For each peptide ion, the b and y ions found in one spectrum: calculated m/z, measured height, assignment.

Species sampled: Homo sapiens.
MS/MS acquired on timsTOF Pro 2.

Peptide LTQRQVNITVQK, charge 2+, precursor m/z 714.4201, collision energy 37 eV
275.1714 : 88 (y2); 374.2398 : 54 (y3)
475.2875 : 66 (y4); 627.3573 : 53 (b5)
702.4145 : 40 (y6); 726.4257 : 58 (b6)
840.4686 : 100 (b7); 953.5527 : 51 (b8)
1054.6003 : 29 (b9); 1153.6688 : 48 (b10)
1281.7274 : 21 (b11)

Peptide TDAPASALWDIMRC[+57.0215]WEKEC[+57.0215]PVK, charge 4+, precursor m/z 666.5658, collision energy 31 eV
217.0819 : 100 (b2); 288.1190 : 70 (b3)
343.2340 : 49 (y3); 727.3621 : 37 (b8)
760.4022 : 16 (y6); 761.8518 : 34 (y11²⁺)
875.9073 : 49 (y13²⁺); 968.9470 : 62 (y14²⁺)
1104.5236 : 55 (y17²⁺); 1140.0421 : 82 (y18²⁺)
1141.5524 : 52 (b11); 1235.5547 : 60 (y9)
1281.6006 : 6 (y21²⁺)

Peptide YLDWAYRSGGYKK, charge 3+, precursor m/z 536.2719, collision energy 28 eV
275.2078 : 96 (y2); 277.1547 : 63 (b2)
479.7589 : 69 (y8²⁺); 515.2775 : 82 (y9²⁺)
578.2609 : 22 (b4); 608.3171 : 68 (y10²⁺)
639.3461 : 67 (y6); 665.8306 : 73 (y11²⁺)
722.3726 : 100 (y12²⁺); 795.4471 : 62 (y7)
958.5105 : 42 (y8); 1029.5476 : 39 (y9)
1055.4945 : 22 (b8); 1169.5375 : 27 (b10)

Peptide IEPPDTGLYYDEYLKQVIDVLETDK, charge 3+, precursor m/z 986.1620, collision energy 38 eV
243.1339 : 100 (b2); 340.1867 : 54 (b3)
437.2395 : 71 (b4); 552.2664 : 28 (b5)
580.3139 : 61 (y10²⁺); 605.3141 : 64 (y5)
644.3614 : 97 (y11²⁺); 653.3141 : 50 (b6)
704.3825 : 40 (y6); 710.3356 : 14 (b7)
782.4351 : 58 (y13²⁺); 819.4094 : 49 (y7)
846.9564 : 75 (y14²⁺); 904.4698 : 40 (y15²⁺)
932.4935 : 23 (y8); 986.4829 : 70 (b9)
1031.5619 : 28 (y9); 1067.5332 : 66 (y17²⁺)
1069.5382 : 39 (b18²⁺); 1124.0752 : 69 (y18²⁺)
1127.0518 : 44 (b19²⁺); 1152.5859 : 43 (y19²⁺)
1159.6205 : 25 (y10); 1176.5859 : 28 (b20²⁺)
1203.1097 : 46 (y20²⁺); 1260.6233 : 28 (y21²⁺)
1264.5732 : 50 (b11); 1287.7155 : 44 (y11)
1297.6493 : 42 (b22²⁺); 1309.1497 : 50 (y22²⁺)
1357.6760 : 81 (y23²⁺); 1393.6158 : 16 (b12)